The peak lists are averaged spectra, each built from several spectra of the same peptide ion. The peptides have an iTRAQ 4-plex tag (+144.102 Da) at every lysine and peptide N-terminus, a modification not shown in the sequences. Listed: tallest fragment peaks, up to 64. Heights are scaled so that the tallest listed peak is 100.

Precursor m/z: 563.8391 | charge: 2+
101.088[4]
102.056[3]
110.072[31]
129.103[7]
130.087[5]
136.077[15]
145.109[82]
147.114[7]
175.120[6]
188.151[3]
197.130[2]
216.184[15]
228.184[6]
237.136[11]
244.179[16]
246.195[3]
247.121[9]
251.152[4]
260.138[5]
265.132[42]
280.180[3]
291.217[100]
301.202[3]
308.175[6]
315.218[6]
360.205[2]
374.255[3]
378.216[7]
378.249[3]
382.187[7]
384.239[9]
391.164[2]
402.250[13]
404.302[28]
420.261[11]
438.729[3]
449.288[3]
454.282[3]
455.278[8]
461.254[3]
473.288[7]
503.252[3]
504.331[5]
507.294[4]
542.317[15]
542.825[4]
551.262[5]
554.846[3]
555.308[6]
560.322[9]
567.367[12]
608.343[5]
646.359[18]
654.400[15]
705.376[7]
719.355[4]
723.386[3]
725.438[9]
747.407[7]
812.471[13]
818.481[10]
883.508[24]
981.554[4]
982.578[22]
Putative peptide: VASASYIK
Reliability: 0.99
Residues whose order the peaks leave open: none
Fragment assignments: imm. Y = 136.08, tag ion = 145.11, a1 = 216.18, b1 = 244.18, y1 = 291.22, b2 = 315.22, a3 = 374.26, b3-H2O = 384.24, b3 = 402.25, y2 = 404.30, b4-H2O = 455.28, b4 = 473.29, b5 = 560.32, y3 = 567.37, y4 = 654.40, b6-H2O = 705.38, b6 = 723.39, y5 = 725.44, y6 = 812.47, y7 = 883.51

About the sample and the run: Sample from Plasmodium falciparum. Fragmentation type: HCD.